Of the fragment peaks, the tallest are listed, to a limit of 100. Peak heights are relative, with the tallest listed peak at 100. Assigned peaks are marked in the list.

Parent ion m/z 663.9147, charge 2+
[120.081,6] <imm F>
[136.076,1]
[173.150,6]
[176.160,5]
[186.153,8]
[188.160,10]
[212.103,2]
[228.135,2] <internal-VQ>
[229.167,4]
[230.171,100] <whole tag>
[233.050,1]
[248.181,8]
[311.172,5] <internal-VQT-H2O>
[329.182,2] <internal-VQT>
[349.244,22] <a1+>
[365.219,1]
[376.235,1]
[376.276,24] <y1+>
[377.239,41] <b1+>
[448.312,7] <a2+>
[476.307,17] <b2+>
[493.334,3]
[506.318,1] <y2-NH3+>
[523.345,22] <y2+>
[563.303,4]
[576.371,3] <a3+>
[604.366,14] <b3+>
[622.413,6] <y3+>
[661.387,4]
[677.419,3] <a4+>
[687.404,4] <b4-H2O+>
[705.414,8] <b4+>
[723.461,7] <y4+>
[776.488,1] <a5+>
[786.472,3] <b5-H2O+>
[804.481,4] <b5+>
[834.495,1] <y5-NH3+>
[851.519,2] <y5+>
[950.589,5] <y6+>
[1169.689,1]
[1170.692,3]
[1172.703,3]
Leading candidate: [+229.1629]-FVQTVFK[+229.1629] (confident)
Mods: a TMT 6/10/11-plex tag on the N-terminus and a TMT 6/10/11-plex tag on K7; Precursor error: +2.7 ppm; Matched intensity: 83%; Cleavages seen: 6 of 6; Stretches of unproven order: none

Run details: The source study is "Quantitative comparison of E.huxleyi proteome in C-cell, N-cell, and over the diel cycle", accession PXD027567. Sample organism: Emiliania huxleyi. Digestion protease: trypsin. Mass spectrometer Q Exactive HF, fragmentation HCD.